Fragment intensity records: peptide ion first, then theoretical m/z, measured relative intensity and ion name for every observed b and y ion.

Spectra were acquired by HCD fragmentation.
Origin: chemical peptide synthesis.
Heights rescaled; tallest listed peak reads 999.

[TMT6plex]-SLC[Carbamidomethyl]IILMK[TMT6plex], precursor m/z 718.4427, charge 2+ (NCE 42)
317.202	629	b1
376.276	769	y1
430.286	390	b2
507.316	509	y2
590.317	999	b3
620.400	529	y3
703.401	729	b4
733.484	350	y4
816.485	629	b5
846.568	110	y5
929.569	300	b6
1006.599	80	y6
1060.610	60	b7
1119.683	40	y7

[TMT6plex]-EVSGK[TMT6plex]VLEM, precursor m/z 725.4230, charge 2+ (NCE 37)
150.058	10	y1
279.101	10	y2
359.213	889	b1
458.281	400	b2
480.300	679	b5++
529.834	899	b6++
545.313	270	b3
546.320	20	y8++
586.376	869	b7++
602.335	140	b4
650.897	999	b8++
848.511	80	y5
905.533	250	y6
959.593	50	b5
992.565	430	y7
1058.661	30	b6
1091.633	390	y8
1171.745	20	b7

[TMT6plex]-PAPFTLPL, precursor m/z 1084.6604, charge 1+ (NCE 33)
229.155	70	y2
327.223	40	b1
342.239	20	y3
398.260	999	b2
495.313	40	b3
642.381	210	b4
687.408	20	y6
743.429	519	b5
856.513	370	b6

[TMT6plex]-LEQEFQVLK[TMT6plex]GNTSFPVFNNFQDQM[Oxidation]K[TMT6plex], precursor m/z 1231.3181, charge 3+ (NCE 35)
343.254	300	b1
376.276	410	y1
472.297	360	b2
523.311	100	y2
600.355	200	b3
651.370	290	y3
729.398	380	b4
766.397	190	y4
787.471	599	b9++
806.903	60	y11++
815.982	170	b10++
873.004	460	b11++
876.466	240	b5
894.455	140	y5
923.527	380	b12++
967.043	789	b13++
1004.525	440	b6
1040.578	999	b14++
1041.524	170	y6
1089.104	100	b15++
1103.593	410	b7
1138.638	400	b16++
1155.567	90	y7
1212.172	160	b17++
1216.677	300	b8
1238.638	50	y17++
1269.194	160	b18++
1326.215	120	b19++
1344.715	40	y19++
1399.750	80	b20++
1416.678	90	y9
1463.779	50	b21++
1521.292	100	b22++
1573.935	90	b9
1612.799	150	y11
1745.000	40	b11

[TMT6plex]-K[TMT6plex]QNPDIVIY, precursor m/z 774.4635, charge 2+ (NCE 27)
295.165	30	y2
521.308	370	b5++
577.850	390	b6++
627.385	999	b7++
683.927	649	b8++
829.530	20	b3
1041.609	20	b5
1154.693	20	b6
1253.762	30	b7

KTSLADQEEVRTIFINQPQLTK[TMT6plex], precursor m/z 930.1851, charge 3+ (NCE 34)
376.276	949	y1
408.263	360	y5++
477.323	509	y2
501.741	50	b9++
590.407	270	y3
659.390	50	y9++
718.466	70	y4
809.925	240	b14++
815.519	999	y5
866.467	180	b15++
873.431	170	b8
894.041	490	y13++
923.489	310	b16++
943.577	60	y6
958.562	210	y14++
987.518	819	b17++
1023.083	50	y15++
1057.620	150	y7
1087.113	450	y16++
1100.074	150	b19++
1101.542	70	b10
1144.626	80	y17++
1156.616	120	b20++
1170.704	80	y8
1180.145	110	y18++
1236.687	110	y19++
1280.203	170	y20++
1430.857	50	y10

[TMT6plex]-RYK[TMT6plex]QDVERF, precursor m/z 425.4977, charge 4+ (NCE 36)
166.086	130	y1
193.639	80	b1++
226.119	20	y3++
275.171	20	b2++
322.187	230	y2
345.555	70	b4+++
383.898	999	b5+++
386.271	140	b1
416.920	80	b6+++
451.230	420	y3
453.800	170	b3++
459.935	340	b7+++
549.335	130	b2
550.298	629	y4
575.343	110	b5++
575.825	120	y7++
657.356	80	y8++
665.325	290	y5
689.398	60	b7++
793.384	120	y6

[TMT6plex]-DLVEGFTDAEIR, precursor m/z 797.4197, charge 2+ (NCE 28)
175.119	390	y1
288.203	869	y2
345.197	390	b1
458.281	230	b2
488.283	999	y4
557.350	300	b3
686.392	380	b4
743.414	150	b5
890.482	120	b6
908.447	340	y8
1037.490	260	y9
1106.557	909	b8
1136.558	140	y10
1249.642	210	y11
1306.636	509	b10
1419.720	110	b11

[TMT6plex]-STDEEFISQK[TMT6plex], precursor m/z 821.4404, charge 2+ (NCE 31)
317.202	220	b1
376.276	440	y1
418.250	110	b2
504.334	220	y2
533.277	999	b3
591.366	759	y3
662.319	230	b4
704.450	260	y4
791.362	430	b5
851.519	340	y5
938.430	410	b6
980.561	180	y6
1051.515	470	b7
1109.604	629	y7
1138.547	160	b8
1224.631	120	y8
1266.605	150	b9
1325.679	160	y9

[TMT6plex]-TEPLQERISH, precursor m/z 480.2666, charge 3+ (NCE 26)
156.077	410	y1
243.109	70	y2
256.651	30	y4++
321.172	30	y5++
331.218	20	b1
385.201	40	y6++
460.260	649	b2
490.270	170	y8++
512.294	50	y4
542.303	190	b7++
557.313	170	b3
598.845	130	b8++
641.337	270	y5
642.361	999	b9++
670.397	210	b4
769.395	370	y6
798.456	20	b5
882.479	40	y7
927.498	20	b6
979.532	30	y8